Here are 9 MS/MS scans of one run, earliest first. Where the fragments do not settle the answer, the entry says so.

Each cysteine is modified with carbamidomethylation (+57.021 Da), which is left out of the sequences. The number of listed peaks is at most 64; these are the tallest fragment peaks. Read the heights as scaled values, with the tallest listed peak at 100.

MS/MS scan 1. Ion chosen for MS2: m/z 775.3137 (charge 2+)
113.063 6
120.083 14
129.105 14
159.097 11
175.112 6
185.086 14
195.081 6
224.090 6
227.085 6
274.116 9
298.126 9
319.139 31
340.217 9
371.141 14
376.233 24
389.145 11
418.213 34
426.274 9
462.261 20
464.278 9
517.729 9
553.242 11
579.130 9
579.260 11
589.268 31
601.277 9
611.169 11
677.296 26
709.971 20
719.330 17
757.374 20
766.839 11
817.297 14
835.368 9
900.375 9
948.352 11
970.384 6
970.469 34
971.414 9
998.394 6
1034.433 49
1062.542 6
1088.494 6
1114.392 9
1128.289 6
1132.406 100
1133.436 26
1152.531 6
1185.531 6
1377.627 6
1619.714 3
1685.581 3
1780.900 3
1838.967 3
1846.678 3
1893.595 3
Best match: GNFVPSMPS[Phospho]M[Oxidation]GSSR
Confidence: 0.75
Alternatives: GNFVPSMPSM[Oxidation]GS[Phospho]SR 0.05; GNFVPSMPSM[Oxidation]GSS[Phospho]R 0.05; something unlisted 0.15
Matched peaks (best match): {"imm F": 120.083, "b3": 319.139, "b4": 418.213, "y10-H3PO4²⁺": 517.729, "y5": 553.242, "y7": 817.297, "y10-H3PO4": 1034.433, "y10-H2O": 1114.392, "y10": 1132.406}

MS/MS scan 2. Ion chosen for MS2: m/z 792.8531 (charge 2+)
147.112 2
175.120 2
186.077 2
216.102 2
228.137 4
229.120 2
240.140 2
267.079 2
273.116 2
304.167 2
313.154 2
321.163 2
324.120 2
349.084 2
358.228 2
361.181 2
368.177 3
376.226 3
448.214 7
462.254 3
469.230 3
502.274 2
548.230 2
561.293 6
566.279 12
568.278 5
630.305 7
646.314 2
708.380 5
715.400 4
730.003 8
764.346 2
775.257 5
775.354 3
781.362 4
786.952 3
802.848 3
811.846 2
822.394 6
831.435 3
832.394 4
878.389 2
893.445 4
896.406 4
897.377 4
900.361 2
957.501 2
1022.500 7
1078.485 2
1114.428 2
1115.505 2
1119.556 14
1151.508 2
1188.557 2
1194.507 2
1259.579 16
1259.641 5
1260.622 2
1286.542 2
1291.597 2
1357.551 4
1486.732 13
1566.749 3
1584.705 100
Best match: VQAS[Phospho]PEANFLSGER
Confidence: 0.99
Matched intensity: 54%
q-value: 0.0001
Matched peaks: {"y1": 175.120, "b2": 228.137, "y2": 304.167, "y3": 361.181, "y4": 448.214, "y5": 561.293, "y12-H3PO4²⁺": 630.305, "y6": 708.380, "y8": 893.445, "y9": 1022.500, "y10": 1119.556, "y11-H3PO4": 1188.557, "y12-H3PO4": 1259.579, "y11": 1286.542, "precursor": 1584.705}

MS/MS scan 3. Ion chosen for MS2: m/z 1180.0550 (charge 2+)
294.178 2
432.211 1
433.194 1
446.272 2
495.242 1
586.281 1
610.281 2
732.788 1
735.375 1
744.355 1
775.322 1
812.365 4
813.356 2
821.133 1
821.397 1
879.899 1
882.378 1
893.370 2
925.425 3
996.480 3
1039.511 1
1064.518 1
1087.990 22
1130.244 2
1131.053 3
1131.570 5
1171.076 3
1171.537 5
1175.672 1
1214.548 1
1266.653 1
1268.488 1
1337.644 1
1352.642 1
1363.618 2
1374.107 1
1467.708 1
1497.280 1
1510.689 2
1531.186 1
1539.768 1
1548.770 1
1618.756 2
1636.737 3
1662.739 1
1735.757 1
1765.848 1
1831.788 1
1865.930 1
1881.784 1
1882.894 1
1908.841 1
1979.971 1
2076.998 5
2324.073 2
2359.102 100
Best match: LAPPVFGS[Phospho]SANLEALAMDFNSK
Confidence: 0.65
Alternatives: LAPPVFGSS[Phospho]ANLEALAMDFNSK 0.25
Matched peaks (best match): {"PPV internal": 294.178, "y5": 610.281, "y7": 812.365, "y8": 925.425, "y9": 996.480, "y20²⁺": 1087.990, "precursor-H3PO4²⁺": 1131.053, "precursor-NH3²⁺": 1171.537, "y12": 1352.642, "b13": 1363.618, "y14": 1510.689, "b16": 1618.756, "y16-H3PO4": 1636.737, "y17": 1881.784, "y18-H3PO4": 1882.894, "y19-H3PO4": 1979.971, "y20-H3PO4": 2076.998, "precursor": 2359.102}

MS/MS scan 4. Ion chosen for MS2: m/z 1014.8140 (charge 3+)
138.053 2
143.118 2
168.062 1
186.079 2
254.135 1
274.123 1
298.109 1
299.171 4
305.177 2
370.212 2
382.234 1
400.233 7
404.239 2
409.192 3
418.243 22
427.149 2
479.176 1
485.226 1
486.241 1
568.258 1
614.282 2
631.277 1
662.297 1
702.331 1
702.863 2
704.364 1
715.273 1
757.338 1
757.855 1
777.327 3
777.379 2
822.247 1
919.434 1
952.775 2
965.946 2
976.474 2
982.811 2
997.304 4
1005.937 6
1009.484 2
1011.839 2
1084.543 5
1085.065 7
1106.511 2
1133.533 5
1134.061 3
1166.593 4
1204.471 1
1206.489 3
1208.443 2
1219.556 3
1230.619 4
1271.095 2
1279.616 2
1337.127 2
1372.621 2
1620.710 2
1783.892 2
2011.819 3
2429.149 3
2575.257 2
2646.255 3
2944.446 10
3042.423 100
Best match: GLQADEYPS[Phospho]LRPSGSGKLENGECLVSAK
Confidence: 0.45
Alternatives: GLQADEYPSLRPS[Phospho]GSGKLENGECLVSAK 0.25; GLQADEYPSLRPSGS[Phospho]GKLENGECLVSAK 0.15
Matched peaks (best match): {"a2": 143.118, "b3": 299.171, "y3": 305.177, "b4": 370.212, "b5": 485.226, "b6": 614.282, "y13²⁺": 702.863, "b7": 777.327, "y21-H3PO4²⁺": 1084.543, "y10": 1106.511, "y21²⁺": 1133.533, "y23-H3PO4²⁺": 1230.619, "b24-H3PO4²⁺": 1271.095, "y23²⁺": 1279.616, "y24²⁺": 1337.127, "y25²⁺": 1372.621, "b15-H2O": 1620.710, "y22": 2429.149, "y24-H3PO4": 2575.257, "y25-H3PO4": 2646.255, "precursor": 3042.423}

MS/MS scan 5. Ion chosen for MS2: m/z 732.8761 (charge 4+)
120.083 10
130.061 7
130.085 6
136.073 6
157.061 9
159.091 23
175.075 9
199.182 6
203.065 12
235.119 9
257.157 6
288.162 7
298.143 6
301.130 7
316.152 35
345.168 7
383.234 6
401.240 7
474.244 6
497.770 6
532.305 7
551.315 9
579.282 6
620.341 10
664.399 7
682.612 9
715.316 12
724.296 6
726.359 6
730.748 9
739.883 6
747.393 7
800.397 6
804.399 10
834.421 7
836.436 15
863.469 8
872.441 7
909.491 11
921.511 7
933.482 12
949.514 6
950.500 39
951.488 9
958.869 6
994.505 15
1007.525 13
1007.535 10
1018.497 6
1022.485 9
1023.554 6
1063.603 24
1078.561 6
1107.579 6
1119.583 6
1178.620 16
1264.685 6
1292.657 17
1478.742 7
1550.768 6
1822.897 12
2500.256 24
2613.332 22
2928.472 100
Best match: SDLITSRPHVSAWWNDISSRPTFQK
Confidence: 0.99
Matched intensity: 62%
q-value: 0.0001
Matched peaks: {"imm F": 120.083, "y1-NH3": 130.085, "imm W": 159.091, "b2": 203.065, "PH internal": 235.119, "b3-H2O": 298.143, "WN internal": 301.130, "b3": 316.152, "y9²⁺": 532.305, "y14³⁺": 579.282, "y5": 620.341, "y12²⁺": 739.883, "y20³⁺": 800.397, "y7": 863.469, "y23³⁺": 909.491, "y8-NH3": 933.482, "y8": 950.500, "b9": 1007.525, "y9": 1063.603, "y10": 1178.620, "b12": 1264.685, "y11": 1292.657, "y12": 1478.742, "y15": 1822.897, "y21": 2500.256, "y22": 2613.332, "precursor": 2928.472}

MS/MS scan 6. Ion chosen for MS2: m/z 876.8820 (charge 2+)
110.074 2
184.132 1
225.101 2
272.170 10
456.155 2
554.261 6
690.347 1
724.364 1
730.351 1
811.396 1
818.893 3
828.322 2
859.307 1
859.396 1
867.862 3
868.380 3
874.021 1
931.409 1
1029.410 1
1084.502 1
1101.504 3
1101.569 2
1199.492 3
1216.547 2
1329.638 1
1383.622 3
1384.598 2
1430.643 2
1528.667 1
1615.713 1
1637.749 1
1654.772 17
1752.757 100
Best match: HSTLDGLSNSSASGS[Phospho]PR
Confidence: 0.65
Alternatives: HSTLDGLSNSSAS[Phospho]GSPR 0.10; HSTLDGLSNS[Phospho]SASGSPR 0.10; HSTLDGLSNSS[Phospho]ASGSPR 0.10
Matched peaks (best match): {"imm H": 110.074, "b2": 225.101, "y2": 272.170, "b5": 554.261, "b7": 724.364, "y8-H3PO4": 730.351, "b8": 811.396, "y8": 828.322, "precursor-H2O²⁺": 867.862, "precursor-NH3²⁺": 868.380, "y10-H3PO4": 931.409, "y10": 1029.410, "y12": 1199.492, "y13-H3PO4": 1216.547, "y14-H3PO4": 1329.638, "b15-H3PO4": 1383.622, "y15": 1528.667, "y16": 1615.713, "precursor": 1752.757}

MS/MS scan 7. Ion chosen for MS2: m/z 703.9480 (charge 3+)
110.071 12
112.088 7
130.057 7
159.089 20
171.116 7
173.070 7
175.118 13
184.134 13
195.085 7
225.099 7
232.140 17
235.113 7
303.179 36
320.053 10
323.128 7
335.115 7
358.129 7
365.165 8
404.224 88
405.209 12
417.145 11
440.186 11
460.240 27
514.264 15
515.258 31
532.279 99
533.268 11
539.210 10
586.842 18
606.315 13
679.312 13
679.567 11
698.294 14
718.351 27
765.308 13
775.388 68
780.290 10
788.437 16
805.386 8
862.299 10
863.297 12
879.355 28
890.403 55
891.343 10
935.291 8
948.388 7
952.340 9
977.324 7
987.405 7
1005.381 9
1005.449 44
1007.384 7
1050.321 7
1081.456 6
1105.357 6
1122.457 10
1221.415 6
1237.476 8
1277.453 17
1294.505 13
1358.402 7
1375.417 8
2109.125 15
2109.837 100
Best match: VAS[Phospho]THGDDNQDDGWQTAGR
Confidence: 0.65
Alternatives: VAST[Phospho]HGDDNQDDGWQTAGR 0.35
Matched peaks (best match): {"imm H": 110.071, "imm R-NH3": 112.088, "imm W": 159.089, "b2": 171.116, "y1": 175.118, "y2": 232.140, "y3": 303.179, "y4": 404.224, "b9-H3PO4²⁺": 440.186, "y5-H2O": 514.264, "y5-NH3": 515.258, "y5": 532.279, "y6": 718.351, "b8-H3PO4": 765.308, "y7": 775.388, "b8": 863.297, "b9-H3PO4": 879.355, "y8": 890.403, "b9": 977.324, "y9": 1005.449, "b11-H3PO4": 1122.457, "b12-H3PO4": 1237.476, "b13-H3PO4": 1294.505, "b13-NH3": 1375.417}

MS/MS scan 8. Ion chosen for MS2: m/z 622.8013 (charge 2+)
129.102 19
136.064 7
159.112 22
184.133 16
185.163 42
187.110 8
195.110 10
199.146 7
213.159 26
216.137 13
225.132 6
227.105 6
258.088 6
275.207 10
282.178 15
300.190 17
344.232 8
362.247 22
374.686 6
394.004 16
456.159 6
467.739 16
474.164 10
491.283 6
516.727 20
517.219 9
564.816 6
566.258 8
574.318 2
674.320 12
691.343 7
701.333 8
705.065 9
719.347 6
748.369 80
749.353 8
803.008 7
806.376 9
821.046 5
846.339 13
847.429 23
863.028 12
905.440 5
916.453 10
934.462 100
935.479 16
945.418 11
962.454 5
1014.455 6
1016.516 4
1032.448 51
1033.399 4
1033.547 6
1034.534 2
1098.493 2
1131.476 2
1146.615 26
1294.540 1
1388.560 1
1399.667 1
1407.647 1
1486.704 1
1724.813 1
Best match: LVSVGS[Phospho]MESKK
Confidence: 0.95
Matched intensity: 61%
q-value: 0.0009
Matched peaks: {"y1-H2O": 129.102, "a2": 185.163, "b2": 213.159, "SK internal": 216.137, "y2": 275.207, "b3-H2O": 282.178, "b3": 300.190, "y3-H2O": 344.232, "y7-H3PO4²⁺": 374.686, "y9-H3PO4²⁺": 467.739, "y4": 491.283, "y9²⁺": 516.727, "y10²⁺": 566.258, "y6-H3PO4": 691.343, "y7-H3PO4": 748.369, "y7": 846.339, "y8-H3PO4": 847.429, "y9-H3PO4": 934.462, "y8": 945.418, "y9": 1032.448, "y10-H3PO4": 1033.547, "b10": 1098.493}

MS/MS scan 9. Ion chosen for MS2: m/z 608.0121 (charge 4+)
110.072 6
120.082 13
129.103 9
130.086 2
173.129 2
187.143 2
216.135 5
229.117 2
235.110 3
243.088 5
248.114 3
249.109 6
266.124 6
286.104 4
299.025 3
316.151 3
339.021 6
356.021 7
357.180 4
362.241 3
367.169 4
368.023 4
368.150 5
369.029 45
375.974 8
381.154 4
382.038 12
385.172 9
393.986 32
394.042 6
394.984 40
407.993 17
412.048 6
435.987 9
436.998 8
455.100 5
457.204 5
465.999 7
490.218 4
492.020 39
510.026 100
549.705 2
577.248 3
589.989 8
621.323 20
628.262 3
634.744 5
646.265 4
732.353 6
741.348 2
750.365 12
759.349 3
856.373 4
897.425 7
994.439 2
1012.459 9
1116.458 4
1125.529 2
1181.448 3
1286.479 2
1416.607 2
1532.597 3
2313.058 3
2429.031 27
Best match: HQHSSS[Phospho]LDGSTSLDFEGSDSKK
Confidence: 0.50
Alternatives: HQHSSSLDGS[Phospho]TSLDFEGSDSKK 0.25; HQHSSSLDGSTS[Phospho]LDFEGSDSKK 0.10; HQHSSSLDGST[Phospho]SLDFEGSDSKK 0.05
Matched peaks (best match): {"imm H": 110.072, "imm F": 120.082, "y1-H2O": 129.103, "y1-NH3": 130.086, "b2-H2O": 248.114, "b2": 266.124, "SLD internal": 316.151, "y3": 362.241, "y7-NH3²⁺": 367.169, "b3-H2O": 385.172, "b4": 490.218, "b10-H2O²⁺": 549.705, "b5": 577.248, "y6": 621.323, "b6-H3PO4": 646.265, "y7-H2O": 732.353, "y7": 750.365, "b7-H3PO4": 759.349, "y8": 897.425, "y9-H2O": 994.439, "y9": 1012.459, "y10": 1125.529, "b12-H2O": 1286.479, "b14": 1532.597, "precursor": 2429.031}

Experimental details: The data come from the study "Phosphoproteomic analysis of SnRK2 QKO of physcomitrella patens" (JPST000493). Sample conditions: organism: Physcomitrella patens. The proteins underwent trypsin digestion. Acquisition was done on TripleTOF 5600.